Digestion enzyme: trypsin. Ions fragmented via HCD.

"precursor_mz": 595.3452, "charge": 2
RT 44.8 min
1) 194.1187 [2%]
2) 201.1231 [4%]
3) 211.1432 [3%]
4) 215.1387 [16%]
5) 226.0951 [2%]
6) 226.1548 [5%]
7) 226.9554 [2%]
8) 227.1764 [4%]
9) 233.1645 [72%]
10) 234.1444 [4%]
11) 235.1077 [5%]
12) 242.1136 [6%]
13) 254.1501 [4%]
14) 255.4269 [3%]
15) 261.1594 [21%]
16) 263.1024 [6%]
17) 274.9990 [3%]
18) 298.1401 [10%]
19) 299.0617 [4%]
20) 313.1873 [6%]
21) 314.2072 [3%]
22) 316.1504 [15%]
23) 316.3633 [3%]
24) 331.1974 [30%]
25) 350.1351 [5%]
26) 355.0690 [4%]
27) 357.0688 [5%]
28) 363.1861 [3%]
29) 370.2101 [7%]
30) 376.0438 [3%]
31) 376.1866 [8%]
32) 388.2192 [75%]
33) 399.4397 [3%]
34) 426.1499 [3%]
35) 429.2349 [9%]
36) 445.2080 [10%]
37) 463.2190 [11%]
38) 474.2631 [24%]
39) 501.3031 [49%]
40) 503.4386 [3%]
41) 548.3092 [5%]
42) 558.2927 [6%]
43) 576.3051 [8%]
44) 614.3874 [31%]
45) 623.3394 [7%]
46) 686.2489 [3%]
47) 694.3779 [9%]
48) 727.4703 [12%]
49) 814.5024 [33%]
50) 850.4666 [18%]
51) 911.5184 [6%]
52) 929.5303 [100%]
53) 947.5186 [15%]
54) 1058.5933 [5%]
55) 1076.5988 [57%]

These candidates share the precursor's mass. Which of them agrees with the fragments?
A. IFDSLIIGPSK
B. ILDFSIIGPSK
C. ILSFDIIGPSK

A fits best. Matched b and y ions stand at 13 for A, 8 for B and 9 for C.

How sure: 99%
Peak annotations:
  234.1444 y2
  331.1974 y3
  388.2192 y4
  501.3031 y5
  614.3874 y6
  727.4703 y7
  814.5024 y8
  929.5303 y9
  1076.5988 y10
  261.1594 b2
  376.1866 b3
  463.2190 b4
  576.3051 b5
  313.1873 y3-H2O
  370.2101 y4-H2O
  911.5184 y9-H2O
  1058.5933 y10-H2O
  445.2080 b4-H2O
  558.2927 b5-H2O
  233.1645 a2
  548.3092 a5
  201.1231 SL internal
  227.1764 LI internal
  235.1077 FD-CO internal
  242.1136 GPS internal
  263.1024 FD internal
  298.1401 DSL-H2O internal
  314.2072 SLI internal
  316.1504 DSL internal
  350.1351 FDS internal
  429.2349 DSLI internal